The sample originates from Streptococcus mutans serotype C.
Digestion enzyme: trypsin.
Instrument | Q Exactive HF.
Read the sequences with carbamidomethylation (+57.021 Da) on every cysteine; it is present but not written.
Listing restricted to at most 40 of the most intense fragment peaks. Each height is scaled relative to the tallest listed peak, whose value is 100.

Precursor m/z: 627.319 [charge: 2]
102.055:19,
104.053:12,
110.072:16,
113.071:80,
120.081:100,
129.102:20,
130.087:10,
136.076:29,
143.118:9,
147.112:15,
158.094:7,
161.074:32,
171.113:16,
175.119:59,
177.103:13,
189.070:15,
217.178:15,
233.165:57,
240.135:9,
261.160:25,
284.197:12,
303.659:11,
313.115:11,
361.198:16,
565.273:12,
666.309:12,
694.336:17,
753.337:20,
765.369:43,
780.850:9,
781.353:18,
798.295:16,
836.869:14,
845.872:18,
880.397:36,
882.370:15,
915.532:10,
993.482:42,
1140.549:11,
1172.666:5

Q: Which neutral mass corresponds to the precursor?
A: Computed: 1252.623 Da. Method: (m/z − 1.00728) × 2.

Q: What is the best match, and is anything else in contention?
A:
  IFLDAGFEWR | 99%

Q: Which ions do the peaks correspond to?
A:
120.08 → Imm-F
175.12 → y1
233.17 → a2
765.37 → y6
993.48 → y8
880.40 → y7
261.16 → b2
102.06 → Imm-E
694.34 → y5
361.20 → y2
1140.55 → y9
158.09 → y1-NH3

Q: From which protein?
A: 3-isopropylmalate dehydratase large subunit (leuC, Q8DTG4), residues 385 to 394.

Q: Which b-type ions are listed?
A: b2.